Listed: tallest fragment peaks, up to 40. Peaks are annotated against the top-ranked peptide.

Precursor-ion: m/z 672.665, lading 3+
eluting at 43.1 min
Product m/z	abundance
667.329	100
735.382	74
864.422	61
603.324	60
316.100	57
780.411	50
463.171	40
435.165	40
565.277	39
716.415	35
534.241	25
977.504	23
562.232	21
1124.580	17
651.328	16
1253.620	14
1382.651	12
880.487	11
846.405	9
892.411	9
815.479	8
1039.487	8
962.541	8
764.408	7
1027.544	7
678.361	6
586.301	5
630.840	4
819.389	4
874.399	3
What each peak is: {"565.277": "y4", "678.361": "y5 +I", "735.382": "y6 +G", "864.422": "y7 +E", "977.504": "y8 +L", "1124.580": "y9 +F", "1253.620": "y10 +E", "1382.651": "y11 +E", "892.411": "b8", "1039.487": "b9 +F", "846.405": "y7-H2O", "874.399": "b8-H2O"}
Match: GYITAQEEFLEGITW[Oxidation]SR
Match probability: 70%
Close rivals: another sequence or form (prob. 30%)

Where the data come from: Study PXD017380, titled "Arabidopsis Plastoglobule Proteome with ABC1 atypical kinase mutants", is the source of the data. Biological source: Arabidopsis thaliana. Recorded for this sample: strain: Col-0; time: 2.5 weeks growth; medium: soil, 16 hour photoperiod. Protease for the digest: trypsin. Note that the instrument was Q Exactive.